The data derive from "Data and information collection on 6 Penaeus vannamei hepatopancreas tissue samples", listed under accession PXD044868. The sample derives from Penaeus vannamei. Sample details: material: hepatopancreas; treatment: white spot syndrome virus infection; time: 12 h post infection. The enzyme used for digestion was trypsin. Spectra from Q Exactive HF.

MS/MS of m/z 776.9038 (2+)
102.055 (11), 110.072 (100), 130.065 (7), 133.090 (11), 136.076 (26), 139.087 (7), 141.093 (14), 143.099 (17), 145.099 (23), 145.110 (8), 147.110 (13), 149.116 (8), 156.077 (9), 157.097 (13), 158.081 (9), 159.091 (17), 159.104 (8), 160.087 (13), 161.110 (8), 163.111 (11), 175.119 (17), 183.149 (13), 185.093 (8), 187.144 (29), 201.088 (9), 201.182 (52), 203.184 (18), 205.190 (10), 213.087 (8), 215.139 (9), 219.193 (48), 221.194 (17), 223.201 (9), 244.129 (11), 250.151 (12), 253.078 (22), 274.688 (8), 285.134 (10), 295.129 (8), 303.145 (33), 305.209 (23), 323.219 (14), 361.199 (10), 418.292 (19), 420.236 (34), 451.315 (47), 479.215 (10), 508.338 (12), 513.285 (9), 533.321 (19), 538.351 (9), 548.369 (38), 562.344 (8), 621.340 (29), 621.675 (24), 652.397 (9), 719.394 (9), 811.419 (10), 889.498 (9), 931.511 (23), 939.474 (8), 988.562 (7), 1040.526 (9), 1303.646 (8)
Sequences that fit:
- [iTRAQ8plex]-DIYDQTPLHF | 70%
- something unlisted | 30%
Measured neutral mass: 1551.793 Da
Assignments: 303.15 [y2 +HF], 513.29 [y4 +PL], 420.24 [b1 +[iTRAQ8plex]-D], 533.32 [b2 +I], 811.42 [b4 +YD], 939.47 [b5 +Q], 1040.53 [b6 +T], 285.13 [y2-H2O], 110.07 [Imm-H], 136.08 [Imm-Y]